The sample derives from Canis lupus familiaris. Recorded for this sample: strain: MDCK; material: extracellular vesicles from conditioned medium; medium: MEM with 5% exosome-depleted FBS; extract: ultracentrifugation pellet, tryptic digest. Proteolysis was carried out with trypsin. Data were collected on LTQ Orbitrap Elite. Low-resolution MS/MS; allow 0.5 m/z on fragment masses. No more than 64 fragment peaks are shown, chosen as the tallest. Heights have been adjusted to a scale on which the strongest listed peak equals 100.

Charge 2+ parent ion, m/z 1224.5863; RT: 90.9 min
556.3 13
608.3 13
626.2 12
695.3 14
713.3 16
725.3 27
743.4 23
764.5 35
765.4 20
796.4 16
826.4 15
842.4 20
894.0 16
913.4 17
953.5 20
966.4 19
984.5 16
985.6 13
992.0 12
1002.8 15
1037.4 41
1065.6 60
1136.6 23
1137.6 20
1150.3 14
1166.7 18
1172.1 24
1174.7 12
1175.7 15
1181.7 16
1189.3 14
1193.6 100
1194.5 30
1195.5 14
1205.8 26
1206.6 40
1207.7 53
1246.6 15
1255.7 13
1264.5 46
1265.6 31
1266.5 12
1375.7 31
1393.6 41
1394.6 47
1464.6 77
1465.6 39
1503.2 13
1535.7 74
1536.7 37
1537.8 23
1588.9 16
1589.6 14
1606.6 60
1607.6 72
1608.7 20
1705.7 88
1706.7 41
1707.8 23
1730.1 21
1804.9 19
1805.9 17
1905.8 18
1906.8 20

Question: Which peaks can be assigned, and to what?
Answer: {"y5": 556.3, "y7 +AH": 764.5, "y10 +GED": 1065.6, "y11 +A": 1136.6, "y12 +G": 1193.6, "y13 +A": 1264.5, "y14 +E": 1393.6, "y15 +A": 1464.6, "y16 +A": 1535.7, "y17 +A": 1606.6, "y18 +V": 1705.7, "y19 +V": 1804.9, "y20 +T": 1905.8, "y20++": 953.5, "b8": 743.4, "b9 +V": 842.4, "b10 +A": 913.4, "b11 +A": 984.5, "b14 +AEA": 1255.7, "y13-H2O": 1246.6, "y17-NH3": 1589.6, "b7-H2O": 626.2, "b8-H2O": 725.3, "b11-H2O": 966.4, "b12-H2O": 1037.4, "b13-H2O": 1166.7, "y7 isotope": 765.4, "b11 isotope": 985.6, "y11 isotope": 1137.6, "y12 isotope": 1194.5, "y13 isotope": 1265.6, "y15 isotope": 1465.6, "y16 isotope": 1536.7, "y17 isotope": 1607.6, "y18 isotope": 1706.7, "y19 isotope": 1805.9, "y20 isotope": 1906.8}

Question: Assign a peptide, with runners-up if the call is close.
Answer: EAAEAATVVAAAEAGAGEDAHSQPPK 0.99

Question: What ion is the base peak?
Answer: mz=1193.6; ion=y12; description=the last 12 residues (GAGEDAHSQPPK), charge 1+

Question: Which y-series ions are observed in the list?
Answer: y5, y7, y10, y11, y12, y13, y14, y15, y16, y17, y18, y19 and y20.

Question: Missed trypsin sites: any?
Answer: Count: 0.

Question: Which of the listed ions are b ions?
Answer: b8, b9, b10, b11 and b14.